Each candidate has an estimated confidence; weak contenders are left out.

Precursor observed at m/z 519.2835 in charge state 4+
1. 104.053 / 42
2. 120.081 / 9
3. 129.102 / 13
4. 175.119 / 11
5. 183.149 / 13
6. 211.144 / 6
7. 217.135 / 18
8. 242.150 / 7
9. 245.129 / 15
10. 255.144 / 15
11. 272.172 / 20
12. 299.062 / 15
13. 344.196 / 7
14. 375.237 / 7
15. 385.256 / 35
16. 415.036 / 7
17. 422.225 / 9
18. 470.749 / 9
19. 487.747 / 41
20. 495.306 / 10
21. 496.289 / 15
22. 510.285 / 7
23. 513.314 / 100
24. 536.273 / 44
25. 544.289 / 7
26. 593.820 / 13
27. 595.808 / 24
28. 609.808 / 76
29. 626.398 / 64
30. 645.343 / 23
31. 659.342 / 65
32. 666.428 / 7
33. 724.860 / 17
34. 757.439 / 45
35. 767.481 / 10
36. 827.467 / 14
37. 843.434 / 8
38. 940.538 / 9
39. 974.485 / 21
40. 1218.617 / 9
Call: KAFRNPEMPFVMIQLPR (0.99)
Theoretical neutral mass: 2073.1016 Da
Intensity explained: 80%
Bond coverage: 10 of 16
Protein match: Sialate O-acetylesterase domain-containing protein (Amuc_0454, B2UNI0)
Protein's organism: Akkermansia muciniphila
Neutral mass: 2073.105 Da
Residues the ladder does not order: K1-E7
Fragment assignments: y1 = 175.119, y2 = 272.172, y3 = 385.256, y4 = 513.314, y5 = 626.398, y6 = 757.439, b7^2+ = 422.225, b8 = 974.485, b8^2+ = 487.747, b9^2+ = 536.273, b10 = 1218.617, b10^2+ = 609.808, b11^2+ = 659.342, b12^2+ = 724.860, y2-NH3 = 255.144, y4-H2O = 495.306, y4-NH3 = 496.289, internal-LP-CO = 183.149, internal-LP = 211.144, internal-PF-CO = 217.135, internal-IQ = 242.150, internal-PF = 245.129, internal-PFV = 344.196, M immonium = 104.053, F immonium = 120.081

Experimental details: Sample source (organism): Akkermansia muciniphila ATCC BAA-835. The sample: strain: MucT (ATCC BAA-835); material: cells; medium: basal medium; treatment: vehicle control; time: 12 h. Protease for the digest: trypsin. The mass spectrometer used was Orbitrap Exploris 480, with HCD as the fragmentation method.